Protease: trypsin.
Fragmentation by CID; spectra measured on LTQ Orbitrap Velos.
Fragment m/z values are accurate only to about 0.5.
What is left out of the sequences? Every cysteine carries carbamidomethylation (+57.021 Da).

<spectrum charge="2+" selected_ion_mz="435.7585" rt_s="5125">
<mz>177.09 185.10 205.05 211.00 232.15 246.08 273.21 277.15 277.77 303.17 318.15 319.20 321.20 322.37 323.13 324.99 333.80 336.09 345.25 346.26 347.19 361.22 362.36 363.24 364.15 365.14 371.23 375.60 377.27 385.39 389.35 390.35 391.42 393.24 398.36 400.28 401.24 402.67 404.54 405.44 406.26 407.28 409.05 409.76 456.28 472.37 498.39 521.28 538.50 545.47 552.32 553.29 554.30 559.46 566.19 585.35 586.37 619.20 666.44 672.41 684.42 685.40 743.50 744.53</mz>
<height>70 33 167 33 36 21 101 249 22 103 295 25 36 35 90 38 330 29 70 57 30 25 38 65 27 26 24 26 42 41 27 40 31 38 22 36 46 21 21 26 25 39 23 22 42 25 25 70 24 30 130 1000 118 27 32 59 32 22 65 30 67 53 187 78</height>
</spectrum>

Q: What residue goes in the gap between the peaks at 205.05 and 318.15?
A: Observed 113.10, residue mass 113.08, matched to leucine or isoleucine (L/I).

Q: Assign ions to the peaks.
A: 177.09 is a2, 185.10 is y1, 205.05 is b2, 277.15 is y5++, 318.15 is b3, 333.80 is y6++, 456.28 is y4, 553.29 is y5, 554.30 is y5 isotope, 666.44 is y6

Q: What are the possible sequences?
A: GFLPASLR[+10.0083] [99%]

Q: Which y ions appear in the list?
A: y1, y4, y5 and y6.

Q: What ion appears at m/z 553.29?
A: Identity of m/z 553.29: y5 - the last 5 residues (PASLR), charge 1+.

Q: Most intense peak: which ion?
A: m/z 553.29 is labelled y5, which refers to the last 5 residues (PASLR), charge 1+.

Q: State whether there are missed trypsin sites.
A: The peptide contains none.